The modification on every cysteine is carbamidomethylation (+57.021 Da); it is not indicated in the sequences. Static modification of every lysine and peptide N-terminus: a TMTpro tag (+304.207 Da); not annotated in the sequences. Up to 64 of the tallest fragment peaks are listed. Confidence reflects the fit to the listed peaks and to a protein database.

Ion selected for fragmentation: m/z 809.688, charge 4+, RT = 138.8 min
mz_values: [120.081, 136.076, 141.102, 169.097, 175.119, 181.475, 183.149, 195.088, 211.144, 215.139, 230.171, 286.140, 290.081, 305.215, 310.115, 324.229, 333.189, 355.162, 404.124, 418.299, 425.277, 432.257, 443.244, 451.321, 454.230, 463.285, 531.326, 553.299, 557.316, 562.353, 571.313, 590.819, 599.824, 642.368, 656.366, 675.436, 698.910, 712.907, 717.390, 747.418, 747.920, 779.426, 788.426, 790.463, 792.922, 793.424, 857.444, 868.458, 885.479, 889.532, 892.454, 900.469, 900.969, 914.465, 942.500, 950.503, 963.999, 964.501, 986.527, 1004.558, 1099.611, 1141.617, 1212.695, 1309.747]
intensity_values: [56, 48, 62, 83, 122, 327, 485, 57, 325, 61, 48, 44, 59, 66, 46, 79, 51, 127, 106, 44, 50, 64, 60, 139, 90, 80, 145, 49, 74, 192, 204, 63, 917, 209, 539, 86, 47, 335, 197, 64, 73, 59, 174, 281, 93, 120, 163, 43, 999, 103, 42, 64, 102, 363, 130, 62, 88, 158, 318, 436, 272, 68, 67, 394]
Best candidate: GTVIDVDHGIICENVPIITPAGEVVASR (99%)
PTMs: only the fixed ones | Molecular formula: C135[13C]7H236N36[15N]2O45S | Monoisotopic mass: 3234.7243 Da | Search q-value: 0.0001 | Taxon: Mus musculus | Observed mass: 3234.723 Da | Residues whose order the peaks leave open: G1-T2, G22-E23, A26-S27
Marked peaks: 175.119: y1 +R, 333.189: y3 +AS, 432.257: y4 +V, 531.326: y5 +V, 717.390: y7 +GE, 788.426: y8 +A, 885.479: y9 +P, 443.244: y9 2+, 986.527: y10 +T, 1099.611: y11 +I, 1212.695: y12 +I, 1309.747: y13 +P, 463.285: b2 +GT, 562.353: b3 +V, 675.436: b4 +I, 790.463: b5 +D, 889.532: b6 +V, 1004.558: b7 +D, 1141.617: b8 +H, 571.313: b8 2+, 599.824: b9 2+ +G, 656.366: b10 2+ +I, 712.907: b11 2+ +I, 792.922: b12 2+ +C, 857.444: b13 2+ +E, 914.465: b14 2+ +N, 963.999: b15 2+ +V, 868.458: y9-NH3, 590.819: b9-H2O 2+, 141.102: int(PA-CO), 169.097: int(PA), 183.149: int(PI-CO), 195.088: int(HG), 211.144: int(PI), 215.139: int(IT), 286.140: int(GEV), 290.081: int(CE), 310.115: int(DHG), 324.229: int(PII), 355.162: int(PAGE), 404.124: int(CEN), 425.277: int(PIIT), 454.230: int(PAGEV), 553.299: int(PAGEVV), 305.215: whole tag, 793.424: b12 2+ isotope, 964.501: b15 2+ isotope

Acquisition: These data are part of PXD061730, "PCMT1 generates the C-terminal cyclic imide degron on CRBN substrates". Species in the dataset: Homo sapiens and Mus musculus. Recorded for this sample: run type: fraction series; material: hippocampus; tmt channels: wild type and Crbn knockout mice (4 each); fraction: 7. The peptides come from proteins digested with trypsin. Instrument used: Orbitrap Eclipse. Fragmentation used: HCD.